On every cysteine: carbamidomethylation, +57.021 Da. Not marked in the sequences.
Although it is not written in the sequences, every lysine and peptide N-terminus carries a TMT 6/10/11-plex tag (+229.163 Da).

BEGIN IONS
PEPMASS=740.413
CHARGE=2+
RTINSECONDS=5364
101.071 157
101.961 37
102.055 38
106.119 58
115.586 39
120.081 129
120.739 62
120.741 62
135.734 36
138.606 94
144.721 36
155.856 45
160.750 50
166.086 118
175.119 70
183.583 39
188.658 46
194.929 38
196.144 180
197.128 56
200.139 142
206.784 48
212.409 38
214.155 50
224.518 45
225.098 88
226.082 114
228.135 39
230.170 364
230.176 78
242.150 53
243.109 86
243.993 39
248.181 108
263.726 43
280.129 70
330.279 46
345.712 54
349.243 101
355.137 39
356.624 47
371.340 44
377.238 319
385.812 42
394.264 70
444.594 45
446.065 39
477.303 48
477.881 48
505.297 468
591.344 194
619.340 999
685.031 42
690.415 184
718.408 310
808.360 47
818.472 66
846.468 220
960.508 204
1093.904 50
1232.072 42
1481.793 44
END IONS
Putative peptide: FQNVQNIQIF (very high)
PTMs: only the fixed ones
Chemical formula: C66[13C]4H107N16[15N]O18
Monoisotopic mass: 1478.8085 Da
Share of listed intensity explained: 64%
Bond coverage: 7 of 9
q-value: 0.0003
From protein: Thioredoxin-like protein TXL (Txl, Q7KMR7)
Location: 236-245
Species: Drosophila melanogaster
Neutral mass: 1478.811 Da
Peptide ends: one end was not made by the enzyme
Explained peaks:
* 166.086 = y1+
* 377.238 = b1+
* 505.297 = b2+
* 619.340 = b3+
* 718.408 = b4+
* 846.468 = b5+
* 960.508 = b6+
* 349.243 = a1+
* 477.303 = a2+
* 591.344 = a3+
* 690.415 = a4+
* 818.472 = a5+
* 200.139 = VQ-CO internal
* 214.155 = IQ-CO internal
* 228.135 = VQ internal
* 242.150 = IQ internal
* 243.109 = QN internal
* 101.071 = imm Q
* 120.081 = imm F
* 230.170 = whole tag

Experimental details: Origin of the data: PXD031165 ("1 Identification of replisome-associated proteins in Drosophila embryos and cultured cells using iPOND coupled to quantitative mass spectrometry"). Sample species: Drosophila melanogaster. Recorded for this sample: material: whole embryos; time: 3-5 h after egg laying (post-MZT); extract: iPOND streptavidin pull-down of EdU-labelled nascent chromatin; multiplexed conditions: EdU pulse and thymidine chase replicates. Protease: trypsin. Ions fragmented via HCD.